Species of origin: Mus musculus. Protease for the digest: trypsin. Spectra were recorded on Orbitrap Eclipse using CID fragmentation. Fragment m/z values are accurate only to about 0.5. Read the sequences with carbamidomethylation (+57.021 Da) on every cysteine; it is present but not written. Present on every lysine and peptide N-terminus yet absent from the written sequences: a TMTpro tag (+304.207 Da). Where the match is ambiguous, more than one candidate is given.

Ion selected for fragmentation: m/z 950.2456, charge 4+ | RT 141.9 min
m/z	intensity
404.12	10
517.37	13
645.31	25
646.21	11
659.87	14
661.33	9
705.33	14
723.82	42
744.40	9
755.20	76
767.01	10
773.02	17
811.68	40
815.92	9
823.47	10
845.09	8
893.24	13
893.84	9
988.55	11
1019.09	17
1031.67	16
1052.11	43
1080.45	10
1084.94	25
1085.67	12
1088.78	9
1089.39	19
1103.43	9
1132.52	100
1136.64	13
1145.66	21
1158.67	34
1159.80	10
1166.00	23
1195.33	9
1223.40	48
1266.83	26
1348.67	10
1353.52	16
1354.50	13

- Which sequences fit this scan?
  1) LANQYLECLVLDKFESYDDEVQLTQR - 99%

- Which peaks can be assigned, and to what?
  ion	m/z
y3	404.12
y4	517.37
y5	645.31
y5 13C	646.21
y6	744.40
b10++	755.20
b11++	811.68
y8	988.55
y14++	1031.67
y15++	1089.39
y9	1103.43
b7	1136.64
y16++	1145.66
b14++	1158.67
y17++	1195.33
b15++	1223.40
b16++ or y10	1266.83
b17++	1348.67
y11	1353.52
y11 13C	1354.50

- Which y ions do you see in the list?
  y3, y4, y5, y6, y8, y9, y11, y14, y15, y16 and y17.

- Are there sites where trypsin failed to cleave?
  Total missed: 1 (after K13).

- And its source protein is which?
  Retinal-specific phospholipid-transporting ATPase ABCA4 (Abca4, O35600), residues 512 to 537.